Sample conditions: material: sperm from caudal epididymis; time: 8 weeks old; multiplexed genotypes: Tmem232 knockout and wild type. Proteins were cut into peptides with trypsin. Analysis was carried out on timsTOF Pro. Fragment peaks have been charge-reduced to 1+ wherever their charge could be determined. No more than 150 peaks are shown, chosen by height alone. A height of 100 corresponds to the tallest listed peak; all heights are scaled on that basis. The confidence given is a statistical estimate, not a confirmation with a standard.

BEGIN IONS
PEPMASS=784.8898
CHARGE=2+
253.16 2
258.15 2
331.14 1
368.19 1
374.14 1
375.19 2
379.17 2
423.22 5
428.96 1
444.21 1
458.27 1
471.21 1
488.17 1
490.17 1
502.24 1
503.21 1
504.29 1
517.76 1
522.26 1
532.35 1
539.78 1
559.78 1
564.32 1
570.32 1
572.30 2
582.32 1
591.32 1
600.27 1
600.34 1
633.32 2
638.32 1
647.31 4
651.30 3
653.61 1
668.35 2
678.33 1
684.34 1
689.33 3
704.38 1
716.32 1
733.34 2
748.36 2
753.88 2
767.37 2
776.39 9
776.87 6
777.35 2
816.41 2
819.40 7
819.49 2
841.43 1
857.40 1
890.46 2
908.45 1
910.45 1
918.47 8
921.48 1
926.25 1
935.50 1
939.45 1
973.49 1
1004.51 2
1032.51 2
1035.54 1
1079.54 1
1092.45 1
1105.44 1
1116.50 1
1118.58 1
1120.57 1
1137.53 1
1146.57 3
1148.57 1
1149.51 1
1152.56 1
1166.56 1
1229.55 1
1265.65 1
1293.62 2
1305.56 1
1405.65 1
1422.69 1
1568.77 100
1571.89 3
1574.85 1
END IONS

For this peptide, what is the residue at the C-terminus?
Lysine [K].

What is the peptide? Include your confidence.
LRDFESAVNNFEK (confidence 99%)

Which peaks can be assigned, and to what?
| m/z | ion |
|---|---|
| 253.16 | b2-NH3 |
| 368.19 | b3-NH3 |
| 423.22 | y3 |
| 638.32 | b11-H2O 2+ |
| 647.31 | b11 2+ |
| 651.30 | y5 |
| 733.34 | y6-NH3 |
| 748.36 | b6 |
| 776.39 | precursor-NH3 2+ |
| 819.40 | b7 |
| 890.46 | a8 |
| 908.45 | y8 |
| 918.47 | b8 |
| 1004.51 | a9 |
| 1032.51 | b9 |
| 1146.57 | b10 |
| 1166.56 | y10-H2O |
| 1293.62 | b11 |
| 1405.65 | b12-NH3 |
| 1422.69 | b12 |
| 1568.77 | precursor |

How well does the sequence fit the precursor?
The calculated value is m/z 784.8888, and the resulting error is +1.3 ppm.

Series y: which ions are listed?
y3, y5 and y8.

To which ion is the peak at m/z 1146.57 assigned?
The peak at m/z 1146.57 belongs to b10, i.e. the first 10 residues (LRDFESAVNN), charge 1+.

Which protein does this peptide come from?
Outer dynein arm-docking complex subunit 4 (Odad4, Q9D4B2), residues 448 to 460.